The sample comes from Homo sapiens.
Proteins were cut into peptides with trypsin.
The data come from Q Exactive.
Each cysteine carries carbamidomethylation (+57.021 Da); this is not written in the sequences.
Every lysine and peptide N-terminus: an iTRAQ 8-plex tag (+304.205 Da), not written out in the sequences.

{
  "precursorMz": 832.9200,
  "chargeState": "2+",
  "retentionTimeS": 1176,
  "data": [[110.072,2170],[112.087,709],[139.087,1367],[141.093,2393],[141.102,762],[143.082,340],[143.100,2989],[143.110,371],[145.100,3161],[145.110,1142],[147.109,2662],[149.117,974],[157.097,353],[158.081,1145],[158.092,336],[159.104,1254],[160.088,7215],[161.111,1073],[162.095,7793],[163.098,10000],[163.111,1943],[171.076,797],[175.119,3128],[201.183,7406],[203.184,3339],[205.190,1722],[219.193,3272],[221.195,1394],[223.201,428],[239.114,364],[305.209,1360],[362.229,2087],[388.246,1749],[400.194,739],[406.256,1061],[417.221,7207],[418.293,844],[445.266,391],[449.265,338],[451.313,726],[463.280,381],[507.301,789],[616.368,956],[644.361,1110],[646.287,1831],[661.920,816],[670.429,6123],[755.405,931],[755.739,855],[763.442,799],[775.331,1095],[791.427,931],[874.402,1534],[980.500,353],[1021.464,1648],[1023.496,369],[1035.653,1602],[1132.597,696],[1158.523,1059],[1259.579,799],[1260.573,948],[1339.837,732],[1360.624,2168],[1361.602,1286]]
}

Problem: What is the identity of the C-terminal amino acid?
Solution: Arginine, R.

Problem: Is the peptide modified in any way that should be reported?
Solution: Nope.

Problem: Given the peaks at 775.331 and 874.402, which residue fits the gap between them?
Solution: Delta = 99.071; match: valine (V) (residue mass 99.068).

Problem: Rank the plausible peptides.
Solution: TTHFVEGGDAGNR (99%)

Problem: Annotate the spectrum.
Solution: 110.072 imm(H), 112.087 imm(R-NH3), 158.092 y1-NH3, 175.119 y1, 305.209 intact tag, 400.194 y4-NH3, 406.256 b1, 417.221 y4, 507.301 b2, 616.368 a3, 644.361 b3, 646.287 y7, 763.442 a4, 775.331 y8, 791.427 b4, 874.402 y9, 1021.464 y10, 1158.523 y11, 1259.579 y12, 1260.573 y12 13C

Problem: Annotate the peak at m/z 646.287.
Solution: At m/z 646.287: y7, corresponding to the last 7 residues (GGDAGNR), charge 1+.

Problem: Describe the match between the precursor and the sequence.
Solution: The calculated m/z is 832.9183, so the error is +2.0 ppm.

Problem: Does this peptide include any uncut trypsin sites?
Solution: The peptide contains none.